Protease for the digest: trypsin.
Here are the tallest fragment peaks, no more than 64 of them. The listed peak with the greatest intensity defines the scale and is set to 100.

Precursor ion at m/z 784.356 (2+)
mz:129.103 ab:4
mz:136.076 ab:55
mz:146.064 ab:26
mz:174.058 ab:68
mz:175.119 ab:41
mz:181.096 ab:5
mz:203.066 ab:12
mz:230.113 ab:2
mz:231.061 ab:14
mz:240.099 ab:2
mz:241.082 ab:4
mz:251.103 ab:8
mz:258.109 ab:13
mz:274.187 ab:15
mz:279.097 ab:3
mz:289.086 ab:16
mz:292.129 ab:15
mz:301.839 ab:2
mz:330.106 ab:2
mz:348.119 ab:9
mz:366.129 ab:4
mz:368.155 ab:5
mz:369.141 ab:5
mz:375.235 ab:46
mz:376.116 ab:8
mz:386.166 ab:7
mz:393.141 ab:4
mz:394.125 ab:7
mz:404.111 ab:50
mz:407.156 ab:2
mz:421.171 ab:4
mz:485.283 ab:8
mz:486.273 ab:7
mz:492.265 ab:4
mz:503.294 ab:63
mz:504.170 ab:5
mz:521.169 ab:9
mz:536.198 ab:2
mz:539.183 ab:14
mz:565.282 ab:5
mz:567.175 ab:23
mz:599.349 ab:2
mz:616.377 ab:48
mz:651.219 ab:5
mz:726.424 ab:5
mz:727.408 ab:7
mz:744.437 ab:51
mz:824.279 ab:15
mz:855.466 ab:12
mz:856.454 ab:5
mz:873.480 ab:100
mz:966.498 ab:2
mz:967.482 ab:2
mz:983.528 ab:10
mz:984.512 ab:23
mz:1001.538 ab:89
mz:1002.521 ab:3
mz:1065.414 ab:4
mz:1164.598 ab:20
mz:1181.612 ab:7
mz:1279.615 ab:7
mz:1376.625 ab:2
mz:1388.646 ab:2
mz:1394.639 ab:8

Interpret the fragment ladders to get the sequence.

Charge 2+ and m/z 784.356 put the neutral mass of the precursor at 1566.697 Da.

y ladder (C-terminus first), start = water + proton (19.018):
y1 175.119: +156.101 = R
y2 274.187: +99.068 = V
y3 375.235: +101.048 = T
y4 503.294: +128.059 = Q
y5 616.377: +113.083 = L/I
y6 744.437: +128.060 = Q
y7 873.480: +129.043 = E
y8 1001.538: +128.058 = Q
y9 1164.598: +163.060 = Y
From the final y ion to the full peptide (MH+): 403.11 = a gap that this step does not resolve

From a start of one proton (1.007), the b ions read from the N-terminal end:
b1 174.058: +173.051 = M with the terminal +42.01
b2 289.086: +115.028 = D
b3 404.111: +115.025 = D
b4 567.175: +163.064 = Y
b6 824.279: +257.104 = maybe A + W, or E + Q; order not shown
b8 1065.414: +241.135 = maybe L/I + Q; order not shown

The peptide [Acetyl]-MDDYQEQIQTVR is the match, with a theoretical mass of 1566.698 Da. The steps do not tell L from I, so the letters chosen there are not shown by the ladders.

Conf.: firm, 99%
Assignments: {"imm. Y": 136.076, "a1": 146.064, "b1": 174.058, "y1": 175.119, "DD-CO internal": 203.066, "QT internal": 230.113, "DD internal": 231.061, "QE-H2O internal": 240.099, "DY-CO internal": 251.103, "QE internal": 258.109, "y2": 274.187, "DY internal": 279.097, "b2": 289.086, "YQ internal": 292.129, "QEQ-H2O internal": 368.155, "y3": 375.235, "a3": 376.116, "QEQ internal": 386.166, "DDY internal": 394.125, "b3": 404.111, "DYQ internal": 407.156, "YQE internal": 421.171, "y4-H2O": 485.283, "y8-H2O^2+": 492.265, "y4": 503.294, "DYQE internal": 536.198, "a4": 539.183, "b4": 567.175, "y5-NH3": 599.349, "y5": 616.377, "y6-H2O": 726.424, "y6-NH3": 727.408, "y6": 744.437, "b6": 824.279, "y7-H2O": 855.466, "y7-NH3": 856.454, "y7": 873.480, "y8-H2O": 983.528, "y8-NH3": 984.512, "y8": 1001.538, "b8": 1065.414, "y9": 1164.598}